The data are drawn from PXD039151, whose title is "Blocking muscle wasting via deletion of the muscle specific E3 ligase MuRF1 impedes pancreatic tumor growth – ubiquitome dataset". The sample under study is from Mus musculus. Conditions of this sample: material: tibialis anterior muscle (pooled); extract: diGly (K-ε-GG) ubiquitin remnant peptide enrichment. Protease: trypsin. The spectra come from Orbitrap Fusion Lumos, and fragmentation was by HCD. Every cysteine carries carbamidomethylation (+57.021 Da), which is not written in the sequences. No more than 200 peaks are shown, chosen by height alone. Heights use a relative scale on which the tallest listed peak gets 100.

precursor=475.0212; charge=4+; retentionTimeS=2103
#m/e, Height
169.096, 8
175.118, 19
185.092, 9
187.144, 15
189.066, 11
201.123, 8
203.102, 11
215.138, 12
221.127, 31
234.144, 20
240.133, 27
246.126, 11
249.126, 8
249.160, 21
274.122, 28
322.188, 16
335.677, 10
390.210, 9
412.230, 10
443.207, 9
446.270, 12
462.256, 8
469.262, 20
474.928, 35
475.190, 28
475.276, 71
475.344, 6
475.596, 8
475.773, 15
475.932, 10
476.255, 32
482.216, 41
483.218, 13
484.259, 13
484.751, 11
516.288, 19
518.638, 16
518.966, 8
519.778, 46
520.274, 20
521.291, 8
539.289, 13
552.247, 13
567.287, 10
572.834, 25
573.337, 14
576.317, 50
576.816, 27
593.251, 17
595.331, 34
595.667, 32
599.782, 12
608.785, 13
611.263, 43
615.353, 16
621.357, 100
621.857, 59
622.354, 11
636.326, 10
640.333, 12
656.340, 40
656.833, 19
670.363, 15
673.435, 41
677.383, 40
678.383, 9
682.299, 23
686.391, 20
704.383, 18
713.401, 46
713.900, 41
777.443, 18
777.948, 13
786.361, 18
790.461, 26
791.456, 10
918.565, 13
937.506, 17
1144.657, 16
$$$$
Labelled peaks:
621.357 y12 2+
621.857 y12 2+ M+1
713.401 y14 2+
713.900 y14 2+ M+1
677.383 y7
595.331 y17 3+
595.667 y17 3+ M+1
790.461 y8
572.834 y11 2+
234.144 y2
777.443 y15 2+
704.383 y14-H2O 2+
518.638 y15 3+
1144.657 y11
187.144 a2
573.337 y11 2+ M+1
918.565 y9
777.948 y15 2+ M+1
215.138 b2
622.354 int. PPEKLG
678.383 y7 M+1
521.291 y5
Best candidate: ITEKPSPPEKLGVTSVSK [very high]
Mods: none
Monoisotopic mass: 1896.0568 Da
Mass error: -0.6 ppm
Matched intensity: 35%
Cleavages seen: 11 of 17
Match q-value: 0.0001
Species: Mus musculus
Observed mass: 1896.056 Da
Stretches of unproven order: P5-S6, P8-E9, G12-V13, T14-V16, S17-K18